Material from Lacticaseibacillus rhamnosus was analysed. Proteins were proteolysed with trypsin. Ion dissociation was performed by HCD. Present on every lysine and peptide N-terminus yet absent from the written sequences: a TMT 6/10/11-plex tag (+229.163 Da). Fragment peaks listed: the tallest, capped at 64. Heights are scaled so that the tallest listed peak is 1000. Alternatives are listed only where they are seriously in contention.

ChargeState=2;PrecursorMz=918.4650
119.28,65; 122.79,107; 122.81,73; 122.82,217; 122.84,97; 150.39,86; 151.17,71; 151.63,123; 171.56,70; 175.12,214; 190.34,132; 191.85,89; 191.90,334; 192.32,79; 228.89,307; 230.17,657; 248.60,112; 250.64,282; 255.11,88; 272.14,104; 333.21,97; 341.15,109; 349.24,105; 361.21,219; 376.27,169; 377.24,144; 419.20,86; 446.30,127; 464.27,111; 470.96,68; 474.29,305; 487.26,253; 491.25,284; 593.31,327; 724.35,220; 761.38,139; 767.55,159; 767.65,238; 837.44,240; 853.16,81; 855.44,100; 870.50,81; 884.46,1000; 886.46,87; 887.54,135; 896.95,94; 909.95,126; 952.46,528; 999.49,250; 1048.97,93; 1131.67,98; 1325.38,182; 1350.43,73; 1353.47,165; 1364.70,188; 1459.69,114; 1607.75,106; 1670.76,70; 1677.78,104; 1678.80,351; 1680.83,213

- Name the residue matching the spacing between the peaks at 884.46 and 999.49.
  Observed difference: 115.03. Matching residue: asparagine (N) with deamidation. Residue mass: 115.03.

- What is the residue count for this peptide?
  Residue count: 13.

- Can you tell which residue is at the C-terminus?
  Arginine, written R.

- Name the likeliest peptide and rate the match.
  - FSEMLN[Deamidated]YTALFNR: confident, 99%

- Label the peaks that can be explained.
  175.12 -> y1, 884.46 -> y7, 999.49 -> y8, 1459.69 -> y12, 377.24 -> b1, 464.27 -> b2, 593.31 -> b3, 724.35 -> b4, 837.44 -> b5, 952.46 -> b6, 272.14 -> y2-NH3, 419.20 -> y3-NH3, 349.24 -> a1, 909.95 -> precursor-NH3++, 230.17 -> intact tag